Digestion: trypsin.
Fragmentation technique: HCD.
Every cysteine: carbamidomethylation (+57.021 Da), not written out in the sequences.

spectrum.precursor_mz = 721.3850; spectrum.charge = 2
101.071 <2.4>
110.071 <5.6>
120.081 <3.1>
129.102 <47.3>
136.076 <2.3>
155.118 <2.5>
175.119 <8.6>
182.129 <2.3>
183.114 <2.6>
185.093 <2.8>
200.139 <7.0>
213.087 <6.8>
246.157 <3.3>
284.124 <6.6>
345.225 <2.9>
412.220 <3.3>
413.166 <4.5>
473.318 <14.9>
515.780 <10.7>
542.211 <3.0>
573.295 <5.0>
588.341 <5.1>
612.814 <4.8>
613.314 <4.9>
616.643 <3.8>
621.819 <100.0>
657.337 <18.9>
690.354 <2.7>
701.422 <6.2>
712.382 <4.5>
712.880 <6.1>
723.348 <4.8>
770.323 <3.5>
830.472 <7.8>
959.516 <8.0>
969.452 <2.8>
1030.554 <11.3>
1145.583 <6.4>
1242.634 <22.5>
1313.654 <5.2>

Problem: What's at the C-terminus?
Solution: Arginine (R).

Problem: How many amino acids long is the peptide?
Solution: Residue count: 13.

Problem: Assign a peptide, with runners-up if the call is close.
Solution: KAPDAEELDKVAR [firm]

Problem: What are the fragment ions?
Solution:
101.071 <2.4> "?"
110.071 <5.6> "?"
120.081 <3.1> "?"
129.102 <47.3> "?"
136.076 <2.3> "?"
155.118 <2.5> "?"
175.119 <8.6> "y1"
182.129 <2.3> "b2-18"
183.114 <2.6> "b2-17"
185.093 <2.8> "PD-28 internal"
200.139 <7.0> "b2"
213.087 <6.8> "PD internal"
246.157 <3.3> "y2"
284.124 <6.6> "APD internal"
345.225 <2.9> "y3"
412.220 <3.3> "b4"
413.166 <4.5> "PDAE internal"
473.318 <14.9> "y4"
515.780 <10.7> "y9^2+"
542.211 <3.0> "PDAEE internal"
573.295 <5.0> "y10^2+"
588.341 <5.1> "y5"
612.814 <4.8> "y11-18^2+"
613.314 <4.9> "y11-18^2+ M+1"
616.643 <3.8> "?"
621.819 <100.0> "y11^2+"
657.337 <18.9> "y12^2+"
690.354 <2.7> "?"
701.422 <6.2> "y6"
712.382 <4.5> "parent-18^2+"
712.880 <6.1> "parent-17^2+"
723.348 <4.8> "?"
770.323 <3.5> "?"
830.472 <7.8> "y7"
959.516 <8.0> "y8"
969.452 <2.8> "b9"
1030.554 <11.3> "y9"
1145.583 <6.4> "y10"
1242.634 <22.5> "y11"
1313.654 <5.2> "?"

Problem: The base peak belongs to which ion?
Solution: The annotation at m/z 621.819 is y11^2+, which stands for the last 11 residues (PDAEELDKVAR), charge 2+.

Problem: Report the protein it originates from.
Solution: Carboxypeptidase A4 (CPA4, Q9UI42), residues 324 to 336.

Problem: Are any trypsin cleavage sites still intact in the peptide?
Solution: 2 found, after K1 and K10.